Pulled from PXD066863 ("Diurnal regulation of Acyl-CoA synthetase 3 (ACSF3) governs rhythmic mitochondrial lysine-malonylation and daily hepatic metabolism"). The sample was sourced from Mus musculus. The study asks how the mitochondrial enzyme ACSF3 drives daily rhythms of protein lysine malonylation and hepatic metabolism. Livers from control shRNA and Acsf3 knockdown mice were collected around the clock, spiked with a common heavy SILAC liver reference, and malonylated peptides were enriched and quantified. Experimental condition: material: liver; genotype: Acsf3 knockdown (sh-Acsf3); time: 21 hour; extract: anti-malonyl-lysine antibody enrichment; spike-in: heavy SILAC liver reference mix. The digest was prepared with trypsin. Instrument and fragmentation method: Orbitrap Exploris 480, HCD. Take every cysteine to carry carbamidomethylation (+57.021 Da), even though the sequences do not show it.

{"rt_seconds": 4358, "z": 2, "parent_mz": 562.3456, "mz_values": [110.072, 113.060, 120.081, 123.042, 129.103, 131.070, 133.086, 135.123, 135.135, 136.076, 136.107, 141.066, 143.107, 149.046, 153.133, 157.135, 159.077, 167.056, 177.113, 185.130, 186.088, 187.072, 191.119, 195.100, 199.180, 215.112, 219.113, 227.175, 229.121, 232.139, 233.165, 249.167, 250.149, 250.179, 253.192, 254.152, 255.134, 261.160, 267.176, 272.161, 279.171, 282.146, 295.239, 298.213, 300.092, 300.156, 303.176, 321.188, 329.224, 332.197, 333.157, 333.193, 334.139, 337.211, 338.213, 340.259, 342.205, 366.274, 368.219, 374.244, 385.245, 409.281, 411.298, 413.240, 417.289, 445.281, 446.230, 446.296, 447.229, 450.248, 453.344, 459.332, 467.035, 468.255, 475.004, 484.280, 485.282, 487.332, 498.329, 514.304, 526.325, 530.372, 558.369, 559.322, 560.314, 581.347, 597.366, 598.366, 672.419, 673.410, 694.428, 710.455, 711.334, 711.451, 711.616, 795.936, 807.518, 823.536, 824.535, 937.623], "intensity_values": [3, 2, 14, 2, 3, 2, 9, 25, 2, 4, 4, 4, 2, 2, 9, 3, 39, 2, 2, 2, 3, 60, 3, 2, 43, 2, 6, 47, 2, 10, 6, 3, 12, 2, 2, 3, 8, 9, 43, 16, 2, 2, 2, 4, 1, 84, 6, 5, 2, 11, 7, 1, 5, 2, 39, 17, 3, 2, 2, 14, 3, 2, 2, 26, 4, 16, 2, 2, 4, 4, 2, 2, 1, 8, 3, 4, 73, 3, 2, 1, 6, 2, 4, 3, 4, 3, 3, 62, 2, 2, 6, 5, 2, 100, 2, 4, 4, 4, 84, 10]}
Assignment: DALLLIFANK[Label:13C(6)]
How sure: 50%
Alternative assignments: DAIILIFANK[Label:13C(6)] (prob. 50%)
Labelled peaks, taking the likeliest candidate: {"immonium F": 120.081, "y1-H2O": 135.123, "y1-NH3": 136.107, "y1": 153.133, "internal AL-CO": 157.135, "a2": 159.077, "internal AL": 185.130, "internal AN": 186.088, "b2": 187.072, "internal FA-CO": 191.119, "internal LL-CO": 199.180, "internal FA": 219.113, "internal LL": 227.175, "internal IF-CO": 233.165, "y2-H2O": 249.167, "y2-NH3": 250.149, "internal IF": 261.160, "y2": 267.176, "a3": 272.161, "b3-H2O": 282.146, "internal ALL": 298.213, "b3": 300.156, "y3-NH3": 321.188, "internal IFA": 332.197, "internal FAN": 333.157, "y3": 338.213, "internal LLL": 340.259, "internal LIF": 374.244, "a4": 385.245, "internal ALLL": 411.298, "b4": 413.240, "internal LIFA": 445.281, "internal LLLI": 453.344, "y4-NH3": 468.255, "y4": 485.282, "internal LLIF": 487.332, "a5": 498.329, "b5": 526.325, "y5": 598.366, "y6-NH3": 694.428, "y6": 711.451, "y7": 824.535, "y8": 937.623}